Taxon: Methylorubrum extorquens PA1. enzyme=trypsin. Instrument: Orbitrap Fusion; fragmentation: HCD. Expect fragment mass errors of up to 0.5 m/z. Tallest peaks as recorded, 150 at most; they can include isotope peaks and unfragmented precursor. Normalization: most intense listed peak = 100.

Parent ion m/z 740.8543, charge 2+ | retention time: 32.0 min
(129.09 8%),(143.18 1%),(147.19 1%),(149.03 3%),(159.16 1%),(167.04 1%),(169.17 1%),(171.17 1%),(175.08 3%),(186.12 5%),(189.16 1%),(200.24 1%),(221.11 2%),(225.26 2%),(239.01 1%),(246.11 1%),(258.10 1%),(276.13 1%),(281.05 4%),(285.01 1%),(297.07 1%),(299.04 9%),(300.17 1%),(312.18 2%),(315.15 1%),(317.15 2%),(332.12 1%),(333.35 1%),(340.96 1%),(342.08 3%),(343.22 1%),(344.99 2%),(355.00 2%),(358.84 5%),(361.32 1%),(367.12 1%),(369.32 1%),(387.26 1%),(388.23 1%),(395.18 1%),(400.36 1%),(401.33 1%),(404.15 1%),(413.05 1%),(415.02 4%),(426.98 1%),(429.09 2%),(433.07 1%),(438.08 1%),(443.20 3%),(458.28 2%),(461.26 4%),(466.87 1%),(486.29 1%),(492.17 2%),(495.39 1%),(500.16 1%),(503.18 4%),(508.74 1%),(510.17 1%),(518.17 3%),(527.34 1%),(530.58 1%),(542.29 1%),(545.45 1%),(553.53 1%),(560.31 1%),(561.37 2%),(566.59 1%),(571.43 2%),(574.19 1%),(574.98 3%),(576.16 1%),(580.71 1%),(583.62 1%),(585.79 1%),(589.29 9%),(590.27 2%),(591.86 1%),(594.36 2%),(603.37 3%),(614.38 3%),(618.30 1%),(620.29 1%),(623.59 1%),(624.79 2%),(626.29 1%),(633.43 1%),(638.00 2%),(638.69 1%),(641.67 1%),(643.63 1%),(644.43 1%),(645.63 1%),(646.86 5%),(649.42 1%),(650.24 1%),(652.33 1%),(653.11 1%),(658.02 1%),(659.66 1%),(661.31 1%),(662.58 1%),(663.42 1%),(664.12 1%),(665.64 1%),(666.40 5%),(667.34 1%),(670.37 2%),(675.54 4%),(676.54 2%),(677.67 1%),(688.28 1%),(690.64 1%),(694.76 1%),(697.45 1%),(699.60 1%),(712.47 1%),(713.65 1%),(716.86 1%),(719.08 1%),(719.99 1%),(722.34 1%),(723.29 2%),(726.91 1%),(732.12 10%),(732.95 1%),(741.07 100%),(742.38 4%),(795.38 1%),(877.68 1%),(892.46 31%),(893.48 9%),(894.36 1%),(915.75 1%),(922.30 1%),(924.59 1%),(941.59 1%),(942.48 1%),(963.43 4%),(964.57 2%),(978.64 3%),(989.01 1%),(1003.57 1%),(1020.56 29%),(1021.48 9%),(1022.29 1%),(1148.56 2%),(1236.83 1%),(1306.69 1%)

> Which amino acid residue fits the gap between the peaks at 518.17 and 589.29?
It works out to 71.12, which fits alanine (A) (residue mass 71.04).

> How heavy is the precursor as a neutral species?
Neutral mass = 2 × (m/z − 1.00728) = 1479.694 Da.

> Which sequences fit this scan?
MGSGKGAPEYWAAR (near certain)

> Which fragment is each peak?
159.16 [imm(W)], 171.17 [b2-H2O], 175.08 [y1], 189.16 [b2], 246.11 [y2], 258.10 [b3-H2O], 276.13 [b3], 315.15 [b4-H2O], 317.15 [y3], 443.20 [b5-H2O], 461.26 [b5], 486.29 [y4-NH3], 500.16 [b6-H2O], 503.18 [y4], 518.17 [b6], 574.98 [y10²⁺], 589.29 [b7], 590.27 [b7 iso1], 603.37 [y11²⁺], 646.86 [y12²⁺], 666.40 [y5], 667.34 [y5 iso1], 675.54 [y13²⁺], 732.12 [prec-H2O²⁺], 795.38 [y6], 892.46 [y7], 893.48 [y7 iso1], 963.43 [y8], 964.57 [y8 iso1], 1020.56 [y9], 1021.48 [y9 iso1], 1148.56 [y10], 1306.69 [b13]

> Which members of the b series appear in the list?
b2, b3, b5, b6, b7 and b13.

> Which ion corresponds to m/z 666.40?
What appears at m/z 666.40 is y5, namely the last 5 residues (YWAAR), charge 1+.

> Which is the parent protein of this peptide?
Large ribosomal subunit protein uL16 (rplP, A9W4Q8), residues 83 to 96.